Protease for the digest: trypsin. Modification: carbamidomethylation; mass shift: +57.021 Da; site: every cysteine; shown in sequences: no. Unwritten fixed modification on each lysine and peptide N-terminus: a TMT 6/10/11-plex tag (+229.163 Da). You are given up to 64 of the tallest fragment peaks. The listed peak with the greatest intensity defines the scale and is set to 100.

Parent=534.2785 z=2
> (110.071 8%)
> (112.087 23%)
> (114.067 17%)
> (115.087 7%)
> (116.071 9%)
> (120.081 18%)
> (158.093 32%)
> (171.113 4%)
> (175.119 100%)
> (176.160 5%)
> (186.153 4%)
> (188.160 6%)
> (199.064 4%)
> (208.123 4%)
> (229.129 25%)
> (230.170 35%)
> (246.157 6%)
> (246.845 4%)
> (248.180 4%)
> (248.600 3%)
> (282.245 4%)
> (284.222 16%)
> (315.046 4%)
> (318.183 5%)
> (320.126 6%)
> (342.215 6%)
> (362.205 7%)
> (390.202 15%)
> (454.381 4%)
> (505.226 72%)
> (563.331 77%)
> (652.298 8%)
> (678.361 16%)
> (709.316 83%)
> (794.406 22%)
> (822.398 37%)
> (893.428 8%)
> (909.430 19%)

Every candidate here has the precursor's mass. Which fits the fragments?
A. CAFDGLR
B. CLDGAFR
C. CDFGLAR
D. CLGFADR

Candidate C. How many b and y ions match? 4 for A, 4 for B, 10 for C and 4 for D.

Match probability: 99%
Interpreted peaks: y1 = 175.119, b4 = 709.316, y5 = 563.331, b2 = 505.226, b5 = 822.398, tag ion = 230.170, y1-NH3 = 158.093, y2-NH3 = 229.129, imm(R-NH3) = 112.087, a5 = 794.406, imm(F) = 120.081, y6 = 678.361, b1 = 390.202, b3 = 652.298, b6 = 893.428, a1 = 362.205, int(DFG) = 320.126, y3-NH3 = 342.215, y2 = 246.157, int(FGL) = 318.183, int(GL) = 171.113